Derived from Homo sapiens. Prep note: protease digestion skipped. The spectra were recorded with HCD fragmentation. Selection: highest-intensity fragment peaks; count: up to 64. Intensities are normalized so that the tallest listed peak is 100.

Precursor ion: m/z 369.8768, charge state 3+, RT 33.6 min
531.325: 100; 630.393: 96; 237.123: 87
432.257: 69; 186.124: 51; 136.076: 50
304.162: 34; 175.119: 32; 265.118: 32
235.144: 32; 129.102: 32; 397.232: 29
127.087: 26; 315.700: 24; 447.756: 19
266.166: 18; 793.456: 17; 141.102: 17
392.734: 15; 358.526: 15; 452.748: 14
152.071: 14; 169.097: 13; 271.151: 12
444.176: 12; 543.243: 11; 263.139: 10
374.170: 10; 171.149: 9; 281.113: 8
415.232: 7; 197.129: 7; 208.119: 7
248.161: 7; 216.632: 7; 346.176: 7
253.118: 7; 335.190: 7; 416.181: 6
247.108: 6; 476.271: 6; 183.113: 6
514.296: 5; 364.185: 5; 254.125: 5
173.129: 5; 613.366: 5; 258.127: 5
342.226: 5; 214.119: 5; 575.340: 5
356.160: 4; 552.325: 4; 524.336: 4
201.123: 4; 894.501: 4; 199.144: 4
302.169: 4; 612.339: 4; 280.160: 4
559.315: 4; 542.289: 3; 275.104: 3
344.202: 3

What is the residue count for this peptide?
The peptide is 9 residues long.

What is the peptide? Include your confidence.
{"NVTYVVKER": "99%"}

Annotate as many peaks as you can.
175.119 → y1
304.162 → y2
432.257 → y3
216.632 → y3²⁺
531.325 → y4
266.166 → y4²⁺
630.393 → y5
315.700 → y5²⁺
793.456 → y6
397.232 → y6²⁺
894.501 → y7
447.756 → y7²⁺
214.119 → b2
415.232 → y3-NH3
208.119 → y3-NH3²⁺
514.296 → y4-NH3
613.366 → y5-NH3
186.124 → a2
171.149 → internal VV-CO
173.129 → internal VT-CO
183.113 → internal VT-H2O
199.144 → internal VV
201.123 → internal VT
235.144 → internal YV-CO
237.123 → internal TY-CO
247.108 → internal TY-H2O
263.139 → internal YV
265.118 → internal TY
346.176 → internal VTY-H2O
364.185 → internal VTY
136.076 → Y immonium

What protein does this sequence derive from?
Filamin-B (FLNB, O75369), residues 2570 to 2578.

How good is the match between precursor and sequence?
Compared with the calculated m/z (369.8767), the error amounts to +0.1 ppm.

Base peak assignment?
Identity of m/z 531.325: y4 - the last 4 residues (VKER), charge 1+.